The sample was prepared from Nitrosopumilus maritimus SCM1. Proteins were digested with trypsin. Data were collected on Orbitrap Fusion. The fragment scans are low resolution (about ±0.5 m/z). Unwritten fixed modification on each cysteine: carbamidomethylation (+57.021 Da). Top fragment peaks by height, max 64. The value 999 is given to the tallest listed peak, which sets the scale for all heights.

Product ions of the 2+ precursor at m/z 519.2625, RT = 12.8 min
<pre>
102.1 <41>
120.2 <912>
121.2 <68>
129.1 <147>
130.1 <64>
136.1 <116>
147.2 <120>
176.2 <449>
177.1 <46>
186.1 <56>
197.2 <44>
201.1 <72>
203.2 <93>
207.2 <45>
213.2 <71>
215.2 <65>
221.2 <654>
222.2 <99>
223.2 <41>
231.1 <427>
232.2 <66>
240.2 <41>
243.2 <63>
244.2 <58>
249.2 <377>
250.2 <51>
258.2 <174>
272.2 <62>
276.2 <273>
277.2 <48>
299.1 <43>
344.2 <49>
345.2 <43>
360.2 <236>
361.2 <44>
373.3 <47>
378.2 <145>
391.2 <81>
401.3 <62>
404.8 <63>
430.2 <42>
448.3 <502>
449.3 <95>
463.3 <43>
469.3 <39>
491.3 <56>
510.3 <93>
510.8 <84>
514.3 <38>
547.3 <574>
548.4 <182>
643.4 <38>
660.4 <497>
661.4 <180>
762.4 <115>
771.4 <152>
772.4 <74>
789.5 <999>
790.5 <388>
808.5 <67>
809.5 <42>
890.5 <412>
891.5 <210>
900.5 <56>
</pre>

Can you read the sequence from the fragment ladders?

Neutral precursor mass: 1036.510 Da, from m/z 519.2625 at charge 2+.

Series: y; read from: C-terminus; start: water plus a proton (19.018):
y1 147.2: +128.2 = K/Q
y2 276.2: +129.0 = E
y3 391.2: +115.0 = D
y4 448.3: +57.1 = G
y5 547.3: +99.0 = V
y6 660.4: +113.1 = L/I
y7 789.5: +129.1 = E
y8 890.5: +101.0 = T
Gap from the last y ion to MH+: 147.0 = F

b series read N-terminus first; origin at a proton (1.007):
b2 249.2: +248.2 = a gap, perhaps F + T, or M(+15.99) + T
b3 378.2: +129.0 = E
b4 491.3: +113.1 = L/I
b ion 762.4: +271.1 = a gap, perhaps D + R
b ion 891.5: +129.1 = E
Step from the final b ion to the whole peptide (MH+ - H2O): 128.0 = K/Q

Spectrum assigned to FTEIVGDEK (calc. 1036.508 Da). The ladders do not distinguish L from I or K from Q.

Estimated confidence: secure
Peak assignments: 129.1 = y1-H2O; 147.2 = y1; 221.2 = a2; 231.1 = b2-H2O; 249.2 = b2; 258.2 = y2-H2O; 276.2 = y2; 360.2 = b3-H2O; 373.3 = y3-H2O; 378.2 = b3; 391.2 = y3; 430.2 = y4-H2O; 448.3 = y4; 449.3 = y4 iso1; 463.3 = a4; 491.3 = b4; 510.3 = p-H2O 2+; 547.3 = y5; 548.4 = y5 iso1; 643.4 = y6-NH3; 660.4 = y6; 661.4 = y6 iso1; 762.4 = b7; 771.4 = y7-H2O; 789.5 = y7; 790.5 = y7 iso1; 890.5 = y8; 891.5 = b8